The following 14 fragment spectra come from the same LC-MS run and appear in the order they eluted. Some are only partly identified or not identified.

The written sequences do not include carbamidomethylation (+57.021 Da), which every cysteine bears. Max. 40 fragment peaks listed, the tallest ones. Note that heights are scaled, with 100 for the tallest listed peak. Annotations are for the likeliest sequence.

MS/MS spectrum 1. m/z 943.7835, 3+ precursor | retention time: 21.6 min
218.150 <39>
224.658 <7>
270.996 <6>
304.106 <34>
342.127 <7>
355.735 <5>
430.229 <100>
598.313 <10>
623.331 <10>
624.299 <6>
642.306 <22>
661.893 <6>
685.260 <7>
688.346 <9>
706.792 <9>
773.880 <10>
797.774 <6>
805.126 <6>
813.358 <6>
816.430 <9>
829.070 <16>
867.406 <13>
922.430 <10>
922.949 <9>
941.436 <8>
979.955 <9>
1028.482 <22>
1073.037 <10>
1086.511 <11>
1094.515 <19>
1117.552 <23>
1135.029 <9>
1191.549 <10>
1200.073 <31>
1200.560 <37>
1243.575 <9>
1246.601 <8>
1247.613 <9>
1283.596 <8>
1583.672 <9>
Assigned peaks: 218.15: y2; 342.13: internal DPE; 430.23: y4; 598.31: internal PEDKK; 623.33: y11^2+; 624.30: y6-18; 642.31: y6; 685.26: b6; 773.88: y13^2+; 813.36: b7; 829.07: y21^3+; 867.41: y22^3+; 1028.48: b17-18^2+; 1117.55: y10; 1191.55: b20-17^2+; 1200.07: b20^2+; 1583.67: b13
What it could be:
  IDDPEDKKPEDWDKPQHIPDPDAK via the M+1 peak - fairly confident
Explained intensity: 57%

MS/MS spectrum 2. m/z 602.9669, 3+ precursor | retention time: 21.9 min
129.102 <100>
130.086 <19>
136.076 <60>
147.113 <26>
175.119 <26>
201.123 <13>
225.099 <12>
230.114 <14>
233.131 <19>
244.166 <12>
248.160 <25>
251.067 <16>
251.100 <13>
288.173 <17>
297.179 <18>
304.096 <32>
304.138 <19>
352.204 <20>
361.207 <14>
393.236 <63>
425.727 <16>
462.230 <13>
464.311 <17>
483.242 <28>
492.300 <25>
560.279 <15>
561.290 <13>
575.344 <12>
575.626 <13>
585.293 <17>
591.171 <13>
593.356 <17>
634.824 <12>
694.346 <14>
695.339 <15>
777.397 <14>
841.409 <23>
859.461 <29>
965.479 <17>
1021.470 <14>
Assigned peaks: 129.10: y1-18; 130.09: y1-17; 147.11: y1; 201.12: y4-17^2+; 230.11: internal TQ; 248.16: y2; 288.17: b5-18^2+; 297.18: b5^2+; 352.20: b6-18^2+; 361.21: b6^2+; 393.24: b3; 425.73: b7^2+; 464.31: a4; 483.24: b8^2+; 492.30: b4; 575.34: b5-18; 593.36: b5; 694.35: y6; 841.41: y7; 965.48: b8
What it could be:
  RVHVTQEDFEM[Oxidation]AVTK via the M+1 peak - confident
Explained intensity: 57%

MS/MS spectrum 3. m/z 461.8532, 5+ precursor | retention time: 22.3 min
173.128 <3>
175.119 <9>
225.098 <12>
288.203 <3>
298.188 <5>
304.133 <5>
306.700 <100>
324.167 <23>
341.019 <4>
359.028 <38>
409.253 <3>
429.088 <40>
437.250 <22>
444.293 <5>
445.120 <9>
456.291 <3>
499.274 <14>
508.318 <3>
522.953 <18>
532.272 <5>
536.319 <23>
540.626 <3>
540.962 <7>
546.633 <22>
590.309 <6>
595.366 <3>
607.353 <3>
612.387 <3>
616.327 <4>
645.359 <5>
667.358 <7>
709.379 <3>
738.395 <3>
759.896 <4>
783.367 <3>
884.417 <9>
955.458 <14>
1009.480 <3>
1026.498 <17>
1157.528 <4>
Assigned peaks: 175.12: y1; 225.10: b2; 298.19: y5-17^2+; 306.70: y5^2+; 324.17: b3; 409.25: a4; 437.25: b4; 499.27: y13^3+; 522.95: y14^3+; 536.32: b5; 546.63: y15^3+; 590.31: y16^3+; 595.37: y5-17; 612.39: y5; 667.36: b6; 738.40: b7
What it could be:
  SHVIVMAATNRPNSVDPALRR via the M+1 peak - fairly confident
Explained intensity: 58%

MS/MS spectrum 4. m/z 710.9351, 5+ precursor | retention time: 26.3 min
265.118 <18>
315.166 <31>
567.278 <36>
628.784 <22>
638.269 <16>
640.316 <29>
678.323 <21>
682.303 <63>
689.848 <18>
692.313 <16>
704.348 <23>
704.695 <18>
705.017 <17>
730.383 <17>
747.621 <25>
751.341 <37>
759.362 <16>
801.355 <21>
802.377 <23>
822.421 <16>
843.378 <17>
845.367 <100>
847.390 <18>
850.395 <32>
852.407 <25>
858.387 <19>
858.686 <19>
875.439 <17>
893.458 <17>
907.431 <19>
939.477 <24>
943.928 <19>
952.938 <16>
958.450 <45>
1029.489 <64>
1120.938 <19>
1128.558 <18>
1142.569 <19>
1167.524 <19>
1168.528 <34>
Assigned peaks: 567.28: y4; 628.78: b11-18^2+; 678.32: b18^3+; 682.30: y5; 845.37: y6; 943.93: b17-18^2+; 952.94: b17^2+; 958.45: y7; 1029.49: y8; 1128.56: y9
What it could be:
  EQSQHCKPAAHVTDISDKECVVALYDYQEK via the M+2 peak - fairly confident
Explained intensity: 39%

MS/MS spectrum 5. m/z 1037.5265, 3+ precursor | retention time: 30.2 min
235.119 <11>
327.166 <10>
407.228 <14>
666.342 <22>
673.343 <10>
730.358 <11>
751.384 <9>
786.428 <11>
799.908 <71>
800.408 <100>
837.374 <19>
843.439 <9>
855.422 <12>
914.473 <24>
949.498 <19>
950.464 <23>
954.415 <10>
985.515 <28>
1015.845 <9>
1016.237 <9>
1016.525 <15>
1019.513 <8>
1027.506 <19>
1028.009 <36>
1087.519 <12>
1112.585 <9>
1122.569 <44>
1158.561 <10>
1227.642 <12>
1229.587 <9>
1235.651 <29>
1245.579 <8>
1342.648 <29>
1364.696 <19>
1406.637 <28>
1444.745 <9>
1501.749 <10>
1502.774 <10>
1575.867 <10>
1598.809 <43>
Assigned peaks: 666.34: b12-18^2+; 673.34: b6; 786.43: b7; 949.50: b8; 1342.65: y13-64; 1406.64: y13; 1444.75: b13-18; 1575.87: b14
What it could be:
  ALVDHHIYLEGTLLKPNM[Oxidation]VTAGQSCPTK via the M+1 peak - tentative

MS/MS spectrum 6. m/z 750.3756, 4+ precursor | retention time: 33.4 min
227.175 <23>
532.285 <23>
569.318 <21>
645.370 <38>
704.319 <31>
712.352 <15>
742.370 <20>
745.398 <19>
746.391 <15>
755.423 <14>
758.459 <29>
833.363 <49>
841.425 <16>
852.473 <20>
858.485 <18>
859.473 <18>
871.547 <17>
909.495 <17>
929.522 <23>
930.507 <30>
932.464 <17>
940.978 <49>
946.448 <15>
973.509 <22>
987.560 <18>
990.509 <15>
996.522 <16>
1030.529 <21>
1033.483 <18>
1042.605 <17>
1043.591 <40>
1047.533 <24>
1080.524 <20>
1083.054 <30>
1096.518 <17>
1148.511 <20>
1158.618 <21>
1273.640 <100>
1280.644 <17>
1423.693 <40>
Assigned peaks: 569.32: y5; 712.35: y14^2+; 755.42: y7; 852.47: y8; 909.50: y9; 932.46: y18-17^2+; 940.98: y18^2+; 990.51: y19^2+; 996.52: y10; 1047.53: y20^2+; 1083.05: y21^2+; 1423.69: y14
What it could be:
  SIFGEDALANVSIEKPSDQSGPSVTGHVR via the M+1 peak - fairly confident
Explained intensity: 28%

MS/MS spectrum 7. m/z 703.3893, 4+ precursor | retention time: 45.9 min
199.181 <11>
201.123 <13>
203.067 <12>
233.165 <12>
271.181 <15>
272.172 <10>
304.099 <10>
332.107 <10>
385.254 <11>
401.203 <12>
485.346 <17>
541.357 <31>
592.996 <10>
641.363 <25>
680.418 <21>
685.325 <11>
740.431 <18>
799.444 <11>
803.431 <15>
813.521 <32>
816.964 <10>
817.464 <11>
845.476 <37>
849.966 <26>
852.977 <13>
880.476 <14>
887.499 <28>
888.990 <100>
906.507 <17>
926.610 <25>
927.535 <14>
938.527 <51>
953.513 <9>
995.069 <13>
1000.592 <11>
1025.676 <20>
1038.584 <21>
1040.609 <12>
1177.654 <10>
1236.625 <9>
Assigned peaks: 201.12: internal SI; 271.18: y4^2+; 272.17: y2; 401.20: b4; 541.36: y4; 593.00: y16^3+; 680.42: y11^2+; 816.96: y14^2+; 817.46: y14^2+ isotope; 845.48: y15^2+; 880.48: y16-17^2+; 888.99: y16^2+; 938.53: y17^2+; 995.07: y18^2+; 1038.58: y19^2+
What it could be:
  ALTDLGYSIVSGGTDNHLLLLDLRPR via the M+1 peak - fairly confident
Explained intensity: 49%

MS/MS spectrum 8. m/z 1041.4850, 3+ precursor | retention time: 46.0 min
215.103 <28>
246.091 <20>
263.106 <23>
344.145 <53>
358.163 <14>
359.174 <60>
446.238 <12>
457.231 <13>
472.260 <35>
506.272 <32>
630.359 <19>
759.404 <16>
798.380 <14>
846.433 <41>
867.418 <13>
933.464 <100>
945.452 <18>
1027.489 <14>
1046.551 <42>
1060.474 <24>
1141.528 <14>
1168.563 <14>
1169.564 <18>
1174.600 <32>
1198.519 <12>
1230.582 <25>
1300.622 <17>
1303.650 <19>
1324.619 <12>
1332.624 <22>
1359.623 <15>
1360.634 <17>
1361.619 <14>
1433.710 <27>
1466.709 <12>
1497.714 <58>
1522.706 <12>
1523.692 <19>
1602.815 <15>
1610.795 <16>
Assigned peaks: 215.10: b2; 344.15: b3; 358.16: internal DEL; 446.24: y4; 457.23: b4; 630.36: y6; 759.40: y7; 798.38: y14^2+; 846.43: y8; 933.46: y9; 1046.55: y10; 1174.60: y11; 1300.62: y23-64^2+; 1303.65: y12; 1332.62: y23^2+; 1466.71: y13
What it could be:
  VDELPLCIHM[Oxidation]VSDEYEQLSSEALEAAR via the M+2 peak - fairly confident
Explained intensity: 46%

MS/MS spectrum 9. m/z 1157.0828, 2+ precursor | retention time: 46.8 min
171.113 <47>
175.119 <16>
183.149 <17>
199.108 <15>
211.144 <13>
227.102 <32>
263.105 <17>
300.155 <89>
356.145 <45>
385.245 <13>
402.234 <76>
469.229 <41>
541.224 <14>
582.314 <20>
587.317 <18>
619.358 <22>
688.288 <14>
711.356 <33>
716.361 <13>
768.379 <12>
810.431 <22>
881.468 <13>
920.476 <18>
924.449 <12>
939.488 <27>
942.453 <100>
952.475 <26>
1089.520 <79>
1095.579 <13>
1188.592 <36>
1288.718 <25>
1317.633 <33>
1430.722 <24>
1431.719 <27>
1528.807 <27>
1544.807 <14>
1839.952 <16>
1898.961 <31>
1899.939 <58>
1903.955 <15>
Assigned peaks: 171.11: b2; 183.15: internal IP-28; 199.11: internal PE-28; 211.14: internal IP; 227.10: internal PE; 300.16: b3; 356.15: internal PEE; 402.23: y4; 469.23: internal EIPE; 541.22: internal PEEGQ; 582.31: internal PEELL; 587.32: y6; 711.36: internal PEELLE; 716.36: y7; 768.38: b7; 881.47: b8; 924.45: y9-18; 942.45: y9; 1089.52: y10; 1188.59: y11; 1317.63: y12; 1430.72: y13; 1431.72: y13 isotope; 1898.96: y17
What it could be:
  VAEIPEELLEVFPEEGQPGTK via the M+2 peak - confident
Explained intensity: 71%

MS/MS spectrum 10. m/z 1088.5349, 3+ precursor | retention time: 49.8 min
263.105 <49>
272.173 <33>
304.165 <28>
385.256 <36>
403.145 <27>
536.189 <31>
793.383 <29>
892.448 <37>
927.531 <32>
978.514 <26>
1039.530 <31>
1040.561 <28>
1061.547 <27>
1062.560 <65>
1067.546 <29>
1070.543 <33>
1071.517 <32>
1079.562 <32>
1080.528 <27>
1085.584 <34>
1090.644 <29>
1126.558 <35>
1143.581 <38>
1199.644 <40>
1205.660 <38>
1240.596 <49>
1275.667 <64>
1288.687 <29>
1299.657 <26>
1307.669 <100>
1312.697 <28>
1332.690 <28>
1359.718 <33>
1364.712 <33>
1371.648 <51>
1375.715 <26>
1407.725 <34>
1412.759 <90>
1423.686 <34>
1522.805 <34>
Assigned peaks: 536.19: b5; 978.51: y16^2+; 1085.58: y18^2+; 1090.64: y9; 1199.64: y20^2+; 1205.66: y10; 1275.67: y22-64^2+; 1307.67: y22^2+; 1407.73: y24^2+
What it could be:
  AFDDSISELDTLKEDSYKDSTLIM[Oxidation]QLLR via the M+1 peak - fairly confident
Explained intensity: 26%

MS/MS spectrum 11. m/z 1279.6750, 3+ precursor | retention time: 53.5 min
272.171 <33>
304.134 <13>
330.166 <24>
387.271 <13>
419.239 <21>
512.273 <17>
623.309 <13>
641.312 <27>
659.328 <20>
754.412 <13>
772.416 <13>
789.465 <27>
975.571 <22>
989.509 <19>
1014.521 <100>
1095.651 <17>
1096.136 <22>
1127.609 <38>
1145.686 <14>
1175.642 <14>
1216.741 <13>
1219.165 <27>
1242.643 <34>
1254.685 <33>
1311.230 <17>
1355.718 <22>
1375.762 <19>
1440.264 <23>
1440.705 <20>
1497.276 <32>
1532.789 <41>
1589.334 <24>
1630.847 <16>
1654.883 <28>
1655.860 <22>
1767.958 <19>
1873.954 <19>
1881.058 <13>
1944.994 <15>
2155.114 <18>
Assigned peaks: 330.17: b3; 387.27: y3; 641.31: b6-18; 659.33: b6; 754.41: b7-18; 772.42: b7; 1014.52: y10; 1127.61: y11; 1175.64: y22^2+; 1219.17: y23^2+; 1242.64: y12; 1254.69: y24^2+; 1311.23: y25^2+; 1355.72: y13; 1497.28: y28^2+; 1532.79: y29^2+; 1589.33: y30^2+; 1654.88: y16; 1767.96: y17; 1881.06: y18
What it could be:
  SELESLLADEQLASCPVLLLGNKIDIPGAASEDVIR via the M+1 peak - fairly confident
Explained intensity: 59%

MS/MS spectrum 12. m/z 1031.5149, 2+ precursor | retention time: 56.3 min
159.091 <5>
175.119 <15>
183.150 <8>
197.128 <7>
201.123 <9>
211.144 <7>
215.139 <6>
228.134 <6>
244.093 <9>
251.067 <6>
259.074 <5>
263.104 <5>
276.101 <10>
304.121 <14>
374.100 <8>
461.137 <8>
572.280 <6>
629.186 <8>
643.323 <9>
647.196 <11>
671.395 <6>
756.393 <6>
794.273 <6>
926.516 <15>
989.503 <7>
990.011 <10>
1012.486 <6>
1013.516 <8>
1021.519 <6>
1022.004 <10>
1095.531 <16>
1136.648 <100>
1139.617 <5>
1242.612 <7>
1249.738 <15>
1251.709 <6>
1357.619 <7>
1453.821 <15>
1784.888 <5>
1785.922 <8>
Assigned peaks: 175.12: y1; 183.15: internal IP-28; 211.14: internal IP; 259.07: b2-17; 276.10: b2; 374.10: b3-17; 461.14: b4-17; 572.28: y4; 643.32: y5; 647.20: b6-17; 756.39: y6; 794.27: b7-17; 926.52: y8; 1021.52: p-18^2+; 1022.00: p-17^2+; 1136.65: y10; 1249.74: y11; 1453.82: y13; 1784.89: y16
What it could be:
  QM[Oxidation]DSEGFIPIGLIASFYR via the M+2 peak - confident
Explained intensity: 62%

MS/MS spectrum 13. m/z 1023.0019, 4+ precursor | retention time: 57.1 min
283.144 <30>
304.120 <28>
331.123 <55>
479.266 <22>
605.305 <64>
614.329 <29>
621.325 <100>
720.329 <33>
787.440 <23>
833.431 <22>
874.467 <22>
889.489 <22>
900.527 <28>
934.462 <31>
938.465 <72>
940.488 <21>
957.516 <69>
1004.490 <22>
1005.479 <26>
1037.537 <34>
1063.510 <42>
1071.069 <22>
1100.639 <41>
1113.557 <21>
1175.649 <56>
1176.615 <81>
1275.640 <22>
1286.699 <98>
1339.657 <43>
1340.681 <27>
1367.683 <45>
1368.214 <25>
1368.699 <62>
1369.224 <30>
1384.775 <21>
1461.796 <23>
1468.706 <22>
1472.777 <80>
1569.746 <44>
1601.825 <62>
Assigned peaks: 621.33: y5; 720.33: b6; 874.47: y8-64; 938.47: y8; 1037.54: y9; 1367.68: y12
What it could be:
  FIEGSWAILFAHPADYTPVCTTELGCLVGM[Oxidation]IPEFTK via the M+2 peak - tentative

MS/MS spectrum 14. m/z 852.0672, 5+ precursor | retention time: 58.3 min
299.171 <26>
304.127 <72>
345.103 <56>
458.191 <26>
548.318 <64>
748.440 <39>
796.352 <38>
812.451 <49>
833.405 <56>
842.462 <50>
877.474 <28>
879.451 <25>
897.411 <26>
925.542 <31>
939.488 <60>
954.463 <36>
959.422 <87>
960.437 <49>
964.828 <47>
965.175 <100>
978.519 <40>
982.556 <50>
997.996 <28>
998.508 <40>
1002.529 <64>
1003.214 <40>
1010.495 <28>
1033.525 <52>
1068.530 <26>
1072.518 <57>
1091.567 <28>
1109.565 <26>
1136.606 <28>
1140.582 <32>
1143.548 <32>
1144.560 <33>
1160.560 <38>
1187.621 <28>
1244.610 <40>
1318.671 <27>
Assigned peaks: 299.17: internal GIQ; 548.32: y4; 748.44: y6; 812.45: b8; 877.47: y7; 879.45: y22^3+; 925.54: b9; 965.18: y25^3+; 978.52: y8; 982.56: b10; 1091.57: y9-18; 1109.57: y9; 1187.62: y20^2+; 1318.67: y22^2+
What it could be:
  TGKPLSVELGPGILGSIFDGIQRPLKDIN[Deamidated]EMTESIYIPR via the M+1 peak - tentative
  TGKPLSVELGPGILGSIFDGIQ[Deamidated]RPLKDINEMTESIYIPR via the M+1 peak - doubtful
  TGKPLSVELGPGILGSIFDGIQRPLKDINEMTESIYIPR via the M+2 peak - doubtful
A deamidated peptide is hard to tell from a heavier isotope of the unmodified one.

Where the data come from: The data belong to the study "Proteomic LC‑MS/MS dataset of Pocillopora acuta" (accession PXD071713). The sample was prepared from Pocillopora acuta. Sample details: material: whole larvae (pool of 10); time: stage 4 settler. The peptides come from proteins digested with trypsin. Instrument used: Q Exactive HF. Fragmentation used: HCD.